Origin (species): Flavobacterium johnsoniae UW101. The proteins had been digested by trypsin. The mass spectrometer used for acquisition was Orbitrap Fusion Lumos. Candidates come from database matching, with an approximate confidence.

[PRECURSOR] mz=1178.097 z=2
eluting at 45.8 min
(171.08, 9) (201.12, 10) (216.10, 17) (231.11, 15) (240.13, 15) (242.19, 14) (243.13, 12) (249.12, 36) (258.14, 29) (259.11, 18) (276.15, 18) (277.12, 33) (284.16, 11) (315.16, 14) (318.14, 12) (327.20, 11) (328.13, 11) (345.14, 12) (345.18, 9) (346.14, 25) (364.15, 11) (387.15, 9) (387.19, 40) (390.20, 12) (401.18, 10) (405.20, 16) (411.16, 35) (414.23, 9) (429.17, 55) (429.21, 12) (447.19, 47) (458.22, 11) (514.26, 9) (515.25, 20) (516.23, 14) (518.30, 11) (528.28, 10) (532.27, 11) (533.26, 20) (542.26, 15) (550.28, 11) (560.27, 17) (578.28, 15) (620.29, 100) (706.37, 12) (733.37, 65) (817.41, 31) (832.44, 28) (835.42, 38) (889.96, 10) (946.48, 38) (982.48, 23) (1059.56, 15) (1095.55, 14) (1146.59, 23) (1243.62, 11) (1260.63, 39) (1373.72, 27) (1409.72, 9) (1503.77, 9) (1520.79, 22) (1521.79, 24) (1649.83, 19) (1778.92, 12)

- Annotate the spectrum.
  y2 at 276.15; y3 at 405.20; y4 at 533.26; y5 at 620.29; y6 at 733.37; y7 at 832.44; y8 at 946.48; y9 at 1059.56; y10 at 1146.59; y11 at 1260.63; y12 at 1373.72; y13 at 1520.79; y14 at 1649.83; b2 at 277.12; b3 at 364.15; b5 at 578.28; b6 at 706.37; b7 at 835.42; b8 at 982.48; b12 at 1409.72; y2-H2O at 258.14; y3-H2O at 387.19; y4-H2O at 515.25; y4-NH3 at 516.23; y11-NH3 at 1243.62; y13-NH3 at 1503.77; b2-H2O at 259.11; b3-H2O at 346.14; b4-H2O at 447.19; b5-H2O at 560.27; b7-H2O at 817.41; a2 at 249.12; a5 at 550.28; int(SL) at 201.12; int(SQ) at 216.10; int(LK) at 242.19; int(INS) at 315.16; int(LNV) at 327.20; int(SQE) at 345.14; int(QEE) at 387.15; int(EFI) at 390.20; int(SLNV) at 414.23; int(NSLN) at 429.21; int(LSQE) at 458.22; int(LKEF) at 518.30; y13 M+1 at 1521.79

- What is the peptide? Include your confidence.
  * EFSTLKEFINSLNVLSQEEK 0.99

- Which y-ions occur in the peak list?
  y2, y3, y4, y5, y6, y7, y8, y9, y10, y11, y12, y13 and y14.